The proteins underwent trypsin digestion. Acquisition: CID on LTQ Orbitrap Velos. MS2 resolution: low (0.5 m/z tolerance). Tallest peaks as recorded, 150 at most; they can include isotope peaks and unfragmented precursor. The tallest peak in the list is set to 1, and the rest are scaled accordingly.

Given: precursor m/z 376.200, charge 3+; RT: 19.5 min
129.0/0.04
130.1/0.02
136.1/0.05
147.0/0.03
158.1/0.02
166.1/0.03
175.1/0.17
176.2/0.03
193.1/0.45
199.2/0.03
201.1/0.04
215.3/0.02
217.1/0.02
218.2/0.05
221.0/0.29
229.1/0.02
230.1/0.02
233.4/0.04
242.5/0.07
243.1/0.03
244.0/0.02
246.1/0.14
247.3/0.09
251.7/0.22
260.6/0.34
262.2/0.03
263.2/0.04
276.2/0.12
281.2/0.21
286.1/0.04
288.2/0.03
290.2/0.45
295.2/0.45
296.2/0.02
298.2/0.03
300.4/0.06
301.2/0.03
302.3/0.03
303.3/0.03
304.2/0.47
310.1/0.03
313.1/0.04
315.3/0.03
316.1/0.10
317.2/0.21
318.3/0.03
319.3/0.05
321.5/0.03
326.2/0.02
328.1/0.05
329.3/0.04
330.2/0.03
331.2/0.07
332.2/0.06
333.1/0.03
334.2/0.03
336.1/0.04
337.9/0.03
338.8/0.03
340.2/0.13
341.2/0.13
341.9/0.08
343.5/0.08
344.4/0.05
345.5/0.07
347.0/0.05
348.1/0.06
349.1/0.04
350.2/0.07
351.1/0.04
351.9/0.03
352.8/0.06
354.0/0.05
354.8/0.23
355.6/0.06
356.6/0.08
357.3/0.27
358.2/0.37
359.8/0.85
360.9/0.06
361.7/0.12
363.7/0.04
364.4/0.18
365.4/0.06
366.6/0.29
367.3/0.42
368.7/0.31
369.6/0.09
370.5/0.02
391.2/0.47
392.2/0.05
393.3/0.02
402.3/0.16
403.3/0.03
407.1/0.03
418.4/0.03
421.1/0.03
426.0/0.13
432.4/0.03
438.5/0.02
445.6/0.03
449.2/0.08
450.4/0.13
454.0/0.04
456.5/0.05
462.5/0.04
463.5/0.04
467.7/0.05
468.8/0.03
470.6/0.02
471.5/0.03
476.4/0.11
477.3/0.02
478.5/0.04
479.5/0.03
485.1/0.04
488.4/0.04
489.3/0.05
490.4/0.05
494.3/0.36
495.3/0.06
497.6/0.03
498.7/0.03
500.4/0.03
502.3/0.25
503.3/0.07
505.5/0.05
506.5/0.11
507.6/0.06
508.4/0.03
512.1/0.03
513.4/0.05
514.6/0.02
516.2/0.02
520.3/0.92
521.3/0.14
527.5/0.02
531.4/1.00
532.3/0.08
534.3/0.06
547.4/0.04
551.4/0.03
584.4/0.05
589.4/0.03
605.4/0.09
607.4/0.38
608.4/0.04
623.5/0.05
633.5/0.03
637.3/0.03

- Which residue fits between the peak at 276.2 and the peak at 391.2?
  The observed gap, 115.0, agrees with the residue mass of aspartate (D), 115.0.

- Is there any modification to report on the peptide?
  The answer is no.

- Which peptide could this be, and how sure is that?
  - VHGVTIEDTR, 0.95

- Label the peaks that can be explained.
  175.1: y1 | 276.2: y2 | 391.2: y3 | 520.3: y4 | 260.6: y4++ | 317.2: y5++ | 494.3: b5 | 607.4: b6 | 304.2: b6++ | 368.7: b7++ | 502.3: y4-H2O | 295.2: b6-H2O++ | 392.2: y3 isotope | 495.3: b5 isotope | 503.3: y4-H2O isotope | 521.3: y4 isotope | 608.4: b6 isotope

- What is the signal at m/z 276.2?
  What appears at m/z 276.2 is y2, namely the last 2 residues (TR), charge 1+.